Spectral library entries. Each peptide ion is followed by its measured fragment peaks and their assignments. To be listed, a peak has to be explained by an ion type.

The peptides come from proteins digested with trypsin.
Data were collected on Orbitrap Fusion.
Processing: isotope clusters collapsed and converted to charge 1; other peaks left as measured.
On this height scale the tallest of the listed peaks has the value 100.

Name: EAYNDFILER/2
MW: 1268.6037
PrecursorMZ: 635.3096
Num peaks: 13
102.055 12 a1
120.081 23 immonium F
136.076 100 immonium Y
173.091 21 a2
175.119 37 y1
183.076 7 b2-H2O
201.087 7 b2
304.163 6 y2
417.245 21 y3
530.330 15 y4
677.386 13 y5
792.420 12 y6
906.459 14 y7
ID confidence: confident, 99%

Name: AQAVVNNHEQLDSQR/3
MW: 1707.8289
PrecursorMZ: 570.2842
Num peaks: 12
110.071 26 immonium H
143.118 23 internal AV-CO
171.113 11 internal AV
175.119 25 y1
183.076 56 b2-NH3
200.103 100 b2
271.141 42 b3
390.209 43 y3
505.240 10 y4
618.319 27 y5
746.374 26 y6
875.421 24 y7
ID confidence: confident, 99%

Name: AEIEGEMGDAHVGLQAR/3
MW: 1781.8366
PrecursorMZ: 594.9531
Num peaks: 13
101.071 9 immonium Q
102.055 16 immonium E
110.072 100 immonium H
173.092 40 a2
175.120 14 y1
201.087 42 b2
544.319 36 y5
577.793 9 y11^2+
643.391 22 y6
735.340 9 y14^2+
780.443 10 y7
1340.639 25 y13
1451.654 8 y14-H2O
ID confidence: confident, 99%

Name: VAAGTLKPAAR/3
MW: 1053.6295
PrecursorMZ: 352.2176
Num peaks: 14
112.087 5 immonium R-NH3
143.118 39 a2
158.092 6 y1-NH3
171.113 22 b2
175.119 34 y1
212.104 7 internal AGT-H2O
230.113 11 internal AGT
240.134 9 internal PAA
407.250 8 y8^2+
414.246 100 y4
432.257 6 b10-NH3^2+
542.338 30 y5
655.423 11 y6
955.565 23 y10
ID confidence: confident, 99%

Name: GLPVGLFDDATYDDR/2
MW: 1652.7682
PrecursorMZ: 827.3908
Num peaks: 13
120.081 28 immonium F
143.118 16 a2
169.133 100 internal PV-CO
175.119 39 y1
197.128 38 internal PV
254.148 52 internal PVG
268.165 27 b3
290.145 38 y2
339.238 38 a4
367.232 17 b4
740.322 23 y6
1117.438 77 y9
1287.540 63 y11
ID confidence: confident, 99%